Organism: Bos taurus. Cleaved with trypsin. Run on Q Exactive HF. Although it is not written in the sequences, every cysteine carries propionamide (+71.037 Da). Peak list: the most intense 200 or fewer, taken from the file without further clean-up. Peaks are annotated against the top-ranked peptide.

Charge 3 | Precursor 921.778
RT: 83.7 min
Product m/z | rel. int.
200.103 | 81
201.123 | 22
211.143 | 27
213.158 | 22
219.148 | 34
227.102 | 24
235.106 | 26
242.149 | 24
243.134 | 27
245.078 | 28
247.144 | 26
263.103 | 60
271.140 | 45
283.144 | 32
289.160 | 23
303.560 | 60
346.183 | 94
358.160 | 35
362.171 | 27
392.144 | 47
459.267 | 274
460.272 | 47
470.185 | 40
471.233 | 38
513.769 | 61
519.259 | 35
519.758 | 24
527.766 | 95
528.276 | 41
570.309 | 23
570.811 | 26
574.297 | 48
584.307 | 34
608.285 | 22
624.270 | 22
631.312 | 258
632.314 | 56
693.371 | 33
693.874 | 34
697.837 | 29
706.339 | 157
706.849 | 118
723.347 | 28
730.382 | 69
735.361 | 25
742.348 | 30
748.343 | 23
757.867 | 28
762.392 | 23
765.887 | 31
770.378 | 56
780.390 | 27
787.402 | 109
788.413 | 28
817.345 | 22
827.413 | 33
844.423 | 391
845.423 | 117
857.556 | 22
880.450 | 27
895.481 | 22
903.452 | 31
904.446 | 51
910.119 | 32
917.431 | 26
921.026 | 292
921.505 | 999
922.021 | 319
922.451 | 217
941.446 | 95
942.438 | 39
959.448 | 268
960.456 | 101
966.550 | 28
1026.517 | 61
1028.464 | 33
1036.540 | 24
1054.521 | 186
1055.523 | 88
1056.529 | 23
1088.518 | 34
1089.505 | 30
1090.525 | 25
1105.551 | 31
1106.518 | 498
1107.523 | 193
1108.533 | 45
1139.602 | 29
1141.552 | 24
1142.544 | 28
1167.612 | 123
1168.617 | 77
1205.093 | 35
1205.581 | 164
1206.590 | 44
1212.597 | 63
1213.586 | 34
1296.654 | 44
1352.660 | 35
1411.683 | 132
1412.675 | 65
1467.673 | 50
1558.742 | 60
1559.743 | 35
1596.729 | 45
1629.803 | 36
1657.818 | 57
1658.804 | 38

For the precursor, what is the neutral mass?
2762.312 Da. Working: subtract the proton mass 1.00728 from the m/z, then multiply by 3.

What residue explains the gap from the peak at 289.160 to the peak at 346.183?
With a residue mass of 57.021, glycine (G) matches the gap of 57.023.

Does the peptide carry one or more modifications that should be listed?
None to report.

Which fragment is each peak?
289.160 y_2, 346.183 y_3, 459.267 y_4, 574.297 y_5, 631.312 y_6, 730.382 y_7, 787.402 y_8, 844.423 y_9, 959.448 y_10, 1106.518 y_11, 1205.581 y_12, 1352.660 y_13, 1467.673 y_14, 1596.729 y_15, 200.103 b_2, 271.140 b_3, 770.378 b_7, 827.413 b_8, 941.446 b_9, 471.233 b_9 2+, 1054.521 b_10, 527.766 b_10 2+, 1167.612 b_11, 584.307 b_11 2+, 1296.654 b_12, 1411.683 b_13, 706.339 b_13 2+, 1558.742 b_14, 1657.818 b_15, 942.438 y_10-NH3, 1088.518 y_11-H2O, 1089.505 y_11-NH3, 903.452 y_17-NH3 2+, 519.259 b_10-NH3 2+, 697.837 b_13-NH3 2+, 219.148 int(FV-CO), 235.106 int(DF-CO), 243.134 int(IE), 245.078 int(ED), 247.144 int(FV), 263.103 int(DF), 358.160 int(IED), 362.171 int(DFV), 392.144 int(EDF), 460.272 y_4 13C, 519.758 b_10-NH3 2+ 13C, 632.314 y_6 13C, 845.423 y_9 13C, 960.456 y_10 13C, 1055.523 b_10 13C, 1056.529 b_10 13C2, 1107.523 y_11 13C, 1108.533 y_11 13C2, 1168.617 b_11 13C, 1206.590 y_12 13C, 1412.675 b_13 13C, 1559.743 b_14 13C

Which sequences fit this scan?
AQALDRDGNLIEDFVFDGGVGDIGNR
Probability: 99%

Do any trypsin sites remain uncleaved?
Uncut after R6; total 1.

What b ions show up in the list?
b2, b3, b7, b8, b9, b10, b11, b12, b13, b14 and b15.

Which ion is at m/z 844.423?
Ion y_9 is the peak at m/z 844.423: the last 9 residues (GGVGDIGNR), charge 1+.